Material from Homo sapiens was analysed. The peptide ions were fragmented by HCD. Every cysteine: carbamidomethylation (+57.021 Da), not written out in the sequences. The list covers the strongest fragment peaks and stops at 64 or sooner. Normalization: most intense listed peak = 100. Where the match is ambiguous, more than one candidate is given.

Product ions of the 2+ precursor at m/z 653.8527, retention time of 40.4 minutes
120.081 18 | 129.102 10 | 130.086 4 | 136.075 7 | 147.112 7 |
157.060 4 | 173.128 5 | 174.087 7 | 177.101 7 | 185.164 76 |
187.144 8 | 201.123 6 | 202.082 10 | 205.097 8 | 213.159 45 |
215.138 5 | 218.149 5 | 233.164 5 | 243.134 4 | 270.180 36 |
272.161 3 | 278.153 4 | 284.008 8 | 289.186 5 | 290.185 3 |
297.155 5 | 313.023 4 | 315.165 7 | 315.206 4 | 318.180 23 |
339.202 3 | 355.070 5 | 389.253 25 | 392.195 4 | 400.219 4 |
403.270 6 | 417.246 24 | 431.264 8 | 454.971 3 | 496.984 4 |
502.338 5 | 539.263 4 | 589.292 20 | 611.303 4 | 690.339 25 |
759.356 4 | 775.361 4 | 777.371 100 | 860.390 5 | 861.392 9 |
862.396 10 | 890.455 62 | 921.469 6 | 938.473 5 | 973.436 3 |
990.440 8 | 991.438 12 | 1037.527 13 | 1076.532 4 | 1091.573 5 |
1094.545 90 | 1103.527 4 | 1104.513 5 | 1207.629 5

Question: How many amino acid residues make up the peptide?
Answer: Residues: 13.

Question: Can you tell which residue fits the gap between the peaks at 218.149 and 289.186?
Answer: Gap of 71.037 observed, consistent with residue mass 71.037 for alanine (A).

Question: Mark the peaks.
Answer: 120.08 imm F | 129.10 y1-H2O | 130.09 y1-NH3 | 147.11 y1 | 177.10 internal GF-CO | 185.16 a2 | 201.12 y2-NH3 | 205.10 internal GF | 213.16 b2 | 218.15 y2 | 270.18 b3 | 272.16 y3-NH3 | 289.19 y3 | 318.18 internal LGF | 389.25 a4 | 400.22 y4-NH3 | 417.25 b4 | 431.26 internal LGFL | 539.26 y11-NH3++ | 589.29 y6 | 690.34 y7 | 759.36 y8-H2O | 777.37 y8 | 890.46 b9 | 1037.53 y10 | 1076.53 y11-H2O | 1094.55 y11 | 1207.63 y12

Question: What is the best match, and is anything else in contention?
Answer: VLGFLSTGDQAAK
Match confidence: 99%
Not ruled out: none close